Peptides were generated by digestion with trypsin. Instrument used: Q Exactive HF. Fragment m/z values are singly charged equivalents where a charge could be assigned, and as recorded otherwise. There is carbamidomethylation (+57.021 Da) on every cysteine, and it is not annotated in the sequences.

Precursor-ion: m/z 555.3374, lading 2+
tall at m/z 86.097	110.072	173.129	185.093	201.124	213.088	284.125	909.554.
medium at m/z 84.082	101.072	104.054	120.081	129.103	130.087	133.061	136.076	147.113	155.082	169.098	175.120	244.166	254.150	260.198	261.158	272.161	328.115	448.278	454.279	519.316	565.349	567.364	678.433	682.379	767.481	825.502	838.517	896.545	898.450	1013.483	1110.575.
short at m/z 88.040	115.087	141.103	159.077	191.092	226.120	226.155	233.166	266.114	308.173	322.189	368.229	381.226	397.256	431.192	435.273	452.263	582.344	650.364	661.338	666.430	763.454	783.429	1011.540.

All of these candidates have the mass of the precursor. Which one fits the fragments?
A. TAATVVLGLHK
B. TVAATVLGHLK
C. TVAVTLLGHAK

B, i.e. TVAATVLGHLK. b and y ions that find a matching peak: 5 for A, 11 for B and 5 for C.

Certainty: secure, 99%
Fragment ions:
147.113  y1
260.198  y2
397.256  y3
454.279  y4
567.364  y5
666.430  y6
767.481  y7
838.517  y8
909.554  y9
201.124  b2
272.161  b3
129.103  y1-18
130.087  y1-17
254.150  b3-18
173.129  a2
244.166  a3
308.173  LGH internal
84.082  imm. K-17
86.097  imm. L/I
110.072  imm. H